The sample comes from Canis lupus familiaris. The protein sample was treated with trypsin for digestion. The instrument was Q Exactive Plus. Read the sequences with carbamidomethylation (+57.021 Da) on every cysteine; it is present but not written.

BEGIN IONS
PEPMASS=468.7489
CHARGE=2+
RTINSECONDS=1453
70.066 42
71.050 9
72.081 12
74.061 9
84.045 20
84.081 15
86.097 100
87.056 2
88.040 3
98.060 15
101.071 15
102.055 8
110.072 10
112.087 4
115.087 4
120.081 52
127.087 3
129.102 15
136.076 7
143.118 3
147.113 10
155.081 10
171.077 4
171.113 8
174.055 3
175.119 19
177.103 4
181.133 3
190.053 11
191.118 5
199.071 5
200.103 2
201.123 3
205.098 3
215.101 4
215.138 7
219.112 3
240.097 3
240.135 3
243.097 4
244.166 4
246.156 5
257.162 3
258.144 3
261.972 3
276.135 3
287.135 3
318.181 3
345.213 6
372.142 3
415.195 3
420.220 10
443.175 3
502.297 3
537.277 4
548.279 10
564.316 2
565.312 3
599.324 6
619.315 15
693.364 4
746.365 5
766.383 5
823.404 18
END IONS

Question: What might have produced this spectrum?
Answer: IGFAQSTGR
Certainty: high
Close rivals: none in contention

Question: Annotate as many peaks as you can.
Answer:
74.061 T immonium
84.045 Q-NH3 immonium
86.097 L/I immonium
101.071 Q immonium
112.087 R-NH3 immonium
120.081 F immonium
143.118 a2
171.113 b2
175.119 y1
177.103 int GF-CO
191.118 int FA-CO
200.103 int AQ
205.098 int GF
219.112 int FA
276.135 int GFA
287.135 int AQS
318.181 b3
420.220 y4
548.279 y5
619.315 y6
766.383 y7
823.404 y8